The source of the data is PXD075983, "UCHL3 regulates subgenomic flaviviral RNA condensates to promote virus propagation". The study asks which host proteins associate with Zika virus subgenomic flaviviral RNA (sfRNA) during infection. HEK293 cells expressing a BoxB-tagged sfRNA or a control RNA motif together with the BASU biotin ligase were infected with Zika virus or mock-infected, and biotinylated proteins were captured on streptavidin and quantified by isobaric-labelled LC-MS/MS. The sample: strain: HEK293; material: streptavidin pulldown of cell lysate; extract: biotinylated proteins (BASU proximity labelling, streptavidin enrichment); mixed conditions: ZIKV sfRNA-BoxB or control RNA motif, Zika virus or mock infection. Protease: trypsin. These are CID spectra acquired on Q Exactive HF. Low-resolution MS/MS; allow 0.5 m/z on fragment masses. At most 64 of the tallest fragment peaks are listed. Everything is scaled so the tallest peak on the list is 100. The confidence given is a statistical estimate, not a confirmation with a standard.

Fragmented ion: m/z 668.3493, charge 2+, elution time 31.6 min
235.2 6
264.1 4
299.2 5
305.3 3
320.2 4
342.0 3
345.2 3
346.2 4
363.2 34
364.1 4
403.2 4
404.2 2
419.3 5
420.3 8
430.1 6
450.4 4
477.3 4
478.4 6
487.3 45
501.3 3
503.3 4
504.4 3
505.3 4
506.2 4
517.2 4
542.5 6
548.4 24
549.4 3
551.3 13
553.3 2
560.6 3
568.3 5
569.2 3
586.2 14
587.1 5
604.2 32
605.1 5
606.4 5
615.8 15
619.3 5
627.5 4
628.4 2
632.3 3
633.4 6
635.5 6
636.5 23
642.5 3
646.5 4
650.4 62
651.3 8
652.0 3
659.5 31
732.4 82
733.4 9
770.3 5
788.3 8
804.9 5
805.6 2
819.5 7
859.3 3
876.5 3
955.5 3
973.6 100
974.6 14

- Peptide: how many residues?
  Number of residues: 10.

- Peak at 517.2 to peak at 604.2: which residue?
  The gap equals 87.0 and corresponds to serine (S), which has a residue mass of 87.0.

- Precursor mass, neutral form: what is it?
  Subtract 1.00728 from the m/z and multiply the result by 2: 1334.684 Da.

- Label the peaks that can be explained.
  y2 +PK(tmtpro) = 548.4; y3 +S = 635.5; y4 +P = 732.4; y5 +S = 819.5; y6 +G = 876.5; y7 +P = 973.6; y7(2+) = 487.3; y8(2+) +Q = 551.3; b2 +M(ox)S = 235.2; b3 +Q = 363.2; b5 +PG = 517.2; b6 +S = 604.2; b8 +PS = 788.3; y7-H2O = 955.5; b3-H2O = 345.2; b6-H2O = 586.2; b8-H2O = 770.3; precursor-H2O(2+) = 659.5; b3 isotope = 364.1; y2 isotope = 549.4; b6 isotope = 605.1; y4 isotope = 733.4; y7 isotope = 974.6

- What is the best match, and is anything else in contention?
  M(ox)SQPGSPSPK(tmtpro)
Estimated confidence: 99%

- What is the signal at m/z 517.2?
  That's b5 at m/z 517.2, in other words the first 5 residues (MSQPG), charge 1+.

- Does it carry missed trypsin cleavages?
  Missed cleavages: none.

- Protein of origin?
  Chromodomain-helicase-DNA-binding protein 4 (CHD4, Q14839), residues 1530 to 1539.

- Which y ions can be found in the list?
  y2, y3, y4, y5, y6, y7 and y8.